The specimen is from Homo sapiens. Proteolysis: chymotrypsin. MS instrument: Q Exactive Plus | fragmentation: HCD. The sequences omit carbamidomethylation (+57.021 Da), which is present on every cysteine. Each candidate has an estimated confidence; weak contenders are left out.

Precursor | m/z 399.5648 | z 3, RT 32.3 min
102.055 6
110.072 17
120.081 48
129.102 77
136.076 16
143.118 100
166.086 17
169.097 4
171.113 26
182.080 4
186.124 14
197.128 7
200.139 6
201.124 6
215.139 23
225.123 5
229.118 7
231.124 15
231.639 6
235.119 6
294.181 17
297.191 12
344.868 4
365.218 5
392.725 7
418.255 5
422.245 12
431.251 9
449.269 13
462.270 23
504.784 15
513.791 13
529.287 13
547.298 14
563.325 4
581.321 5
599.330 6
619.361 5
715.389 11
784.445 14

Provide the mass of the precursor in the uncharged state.
1195.673 Da. Working: subtract the proton mass 1.00728 from the m/z, then multiply by 3.

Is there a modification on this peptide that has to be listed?
Modifications to report: none.

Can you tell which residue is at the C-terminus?
Residue: phenylalanine (F).

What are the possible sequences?
1. AVELGKHPAKF, 99%

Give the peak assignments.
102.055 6 imm(E)
110.072 17 imm(H)
120.081 48 imm(F)
129.102 77 ?
136.076 16 ?
143.118 100 a2
166.086 17 y1
169.097 4 int. PA
171.113 26 b2
182.080 4 ?
186.124 14 int. GK
197.128 7 ?
200.139 6 int. AK
201.124 6 int. VE-CO
215.139 23 ?
225.123 5 ?
229.118 7 int. VE
231.124 15 ?
231.639 6 y4++
235.119 6 int. HP
294.181 17 y2
297.191 12 int. PAK
344.868 4 ?
365.218 5 y3
392.725 7 y7++
418.255 5 ?
422.245 12 ?
431.251 9 ?
449.269 13 y8++
462.270 23 y4
504.784 15 y9-H2O++
513.791 13 y9++
529.287 13 ?
547.298 14 ?
563.325 4 y10++
581.321 5 ?
599.330 6 y5
619.361 5 ?
715.389 11 ?
784.445 14 y7

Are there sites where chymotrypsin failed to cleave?
1, on the C-terminal side of L4.

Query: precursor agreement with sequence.
The m/z should be 399.5644 in theory, so the error is +1.0 ppm.

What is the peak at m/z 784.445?
What appears at m/z 784.445 is y7, namely the last 7 residues (GKHPAKF), charge 1+.

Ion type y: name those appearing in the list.
y1, y2, y3, y4, y5, y7, y8, y9 and y10.